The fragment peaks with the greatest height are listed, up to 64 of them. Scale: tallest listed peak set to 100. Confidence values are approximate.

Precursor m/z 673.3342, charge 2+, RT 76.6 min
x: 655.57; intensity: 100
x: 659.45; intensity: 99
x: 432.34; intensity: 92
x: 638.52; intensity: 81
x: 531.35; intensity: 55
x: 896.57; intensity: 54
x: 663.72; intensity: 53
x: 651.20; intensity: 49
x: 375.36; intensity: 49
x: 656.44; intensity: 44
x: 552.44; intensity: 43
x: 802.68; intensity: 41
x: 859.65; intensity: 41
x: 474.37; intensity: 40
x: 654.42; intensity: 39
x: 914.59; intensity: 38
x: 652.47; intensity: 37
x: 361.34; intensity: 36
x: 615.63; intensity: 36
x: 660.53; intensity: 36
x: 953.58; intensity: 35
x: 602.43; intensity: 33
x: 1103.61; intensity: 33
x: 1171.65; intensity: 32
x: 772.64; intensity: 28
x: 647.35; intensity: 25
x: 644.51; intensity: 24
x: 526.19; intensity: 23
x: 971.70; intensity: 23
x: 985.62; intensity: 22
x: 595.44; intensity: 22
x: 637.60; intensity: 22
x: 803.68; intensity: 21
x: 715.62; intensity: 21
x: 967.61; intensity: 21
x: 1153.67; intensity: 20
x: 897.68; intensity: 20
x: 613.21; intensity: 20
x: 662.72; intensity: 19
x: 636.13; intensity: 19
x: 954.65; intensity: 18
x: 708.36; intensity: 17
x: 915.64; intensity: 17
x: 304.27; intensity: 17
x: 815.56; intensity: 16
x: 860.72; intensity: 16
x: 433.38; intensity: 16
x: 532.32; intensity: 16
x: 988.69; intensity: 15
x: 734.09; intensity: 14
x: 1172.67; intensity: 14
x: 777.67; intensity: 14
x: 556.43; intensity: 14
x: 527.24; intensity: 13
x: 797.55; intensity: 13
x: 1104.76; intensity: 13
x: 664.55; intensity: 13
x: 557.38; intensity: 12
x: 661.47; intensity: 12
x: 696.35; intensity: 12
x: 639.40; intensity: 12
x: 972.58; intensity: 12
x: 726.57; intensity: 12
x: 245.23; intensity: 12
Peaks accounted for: 361.34 -> y2 +E[+57.0215]R, 432.34 -> y3 +A, 531.35 -> y4 +V, 659.45 -> y5 +Q, 772.64 -> y6 +L, 859.65 -> y7 +S, 988.69 -> y8 +E, 1103.61 -> y9 +D, 552.44 -> y9(2+), 815.56 -> b7, 914.59 -> b8 +V, 985.62 -> b9 +A, 1171.65 -> b10 +E[+57.0215], 556.43 -> b5-H2O, 797.55 -> b7-H2O, 896.57 -> b8-H2O, 967.61 -> b9-H2O, 1153.67 -> b10-H2O, 433.38 -> y3+i, 532.32 -> y4+i, 660.53 -> y5+i, 860.72 -> y7+i, 897.68 -> b8-H2O+i, 915.64 -> b8+i, 1104.76 -> y9+i, 1172.67 -> b10+i
Plausible peptides:
1. ELDESLQVAE[+57.0215]R 0.75
2. ELDE[+57.0215]SLQVAER 0.10
3. another sequence or form 0.15
Species: Homo sapiens
Precursor neutral mass: 1344.654 Da

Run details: The specimen is from Homo sapiens. Recorded for this sample: material: carotid atherosclerotic plaque tissue; clinical group: carotid atherosclerosis; method: SDS-PAGE in-gel tryptic digest, label-free LC-MS/MS; fraction: gel band 14. Protein digestion was performed with trypsin. Fragmented by CID. Fragment masses are of low resolution, good to about 0.5 m/z.